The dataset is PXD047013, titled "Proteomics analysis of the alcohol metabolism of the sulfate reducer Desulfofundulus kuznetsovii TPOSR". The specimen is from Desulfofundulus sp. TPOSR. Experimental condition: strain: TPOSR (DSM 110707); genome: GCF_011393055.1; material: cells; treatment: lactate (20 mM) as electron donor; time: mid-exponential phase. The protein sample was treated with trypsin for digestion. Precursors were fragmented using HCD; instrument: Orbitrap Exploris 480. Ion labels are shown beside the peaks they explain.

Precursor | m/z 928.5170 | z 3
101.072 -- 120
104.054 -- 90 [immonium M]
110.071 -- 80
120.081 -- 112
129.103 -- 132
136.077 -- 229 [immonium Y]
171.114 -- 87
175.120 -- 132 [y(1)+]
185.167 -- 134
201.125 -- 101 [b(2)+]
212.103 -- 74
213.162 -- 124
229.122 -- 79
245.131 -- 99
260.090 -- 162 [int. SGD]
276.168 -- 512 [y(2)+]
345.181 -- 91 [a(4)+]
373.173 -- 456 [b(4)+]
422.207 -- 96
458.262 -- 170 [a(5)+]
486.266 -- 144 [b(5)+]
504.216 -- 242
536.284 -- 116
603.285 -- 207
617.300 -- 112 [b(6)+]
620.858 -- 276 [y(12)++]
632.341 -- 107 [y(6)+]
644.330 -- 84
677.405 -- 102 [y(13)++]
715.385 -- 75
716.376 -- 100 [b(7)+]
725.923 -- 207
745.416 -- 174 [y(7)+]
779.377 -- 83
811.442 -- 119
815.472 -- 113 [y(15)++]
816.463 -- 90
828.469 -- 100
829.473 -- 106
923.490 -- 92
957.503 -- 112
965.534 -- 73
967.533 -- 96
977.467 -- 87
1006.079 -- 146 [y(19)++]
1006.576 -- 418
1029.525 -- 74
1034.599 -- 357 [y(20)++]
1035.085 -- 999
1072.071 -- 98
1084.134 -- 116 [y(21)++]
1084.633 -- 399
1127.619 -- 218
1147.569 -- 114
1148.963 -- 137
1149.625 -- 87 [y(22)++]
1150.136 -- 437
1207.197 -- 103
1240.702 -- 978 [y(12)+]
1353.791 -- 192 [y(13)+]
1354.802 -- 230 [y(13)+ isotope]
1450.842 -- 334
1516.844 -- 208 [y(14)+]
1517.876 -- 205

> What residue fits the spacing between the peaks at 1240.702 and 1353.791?
The distance between the peaks is 113.089, which fits the residue mass of leucine or isoleucine (L/I), 113.084.

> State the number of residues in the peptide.
Residues: 27.

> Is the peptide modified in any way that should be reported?
No modification to report.

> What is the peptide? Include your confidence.
LSGDIMVGPNGLLYLPVGNKLAAVDTR
Confidence: near certain
Also possible: none in contention

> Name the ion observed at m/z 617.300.
It is b(6)+ at m/z 617.300: the first 6 residues (LSGDIM), charge 1+.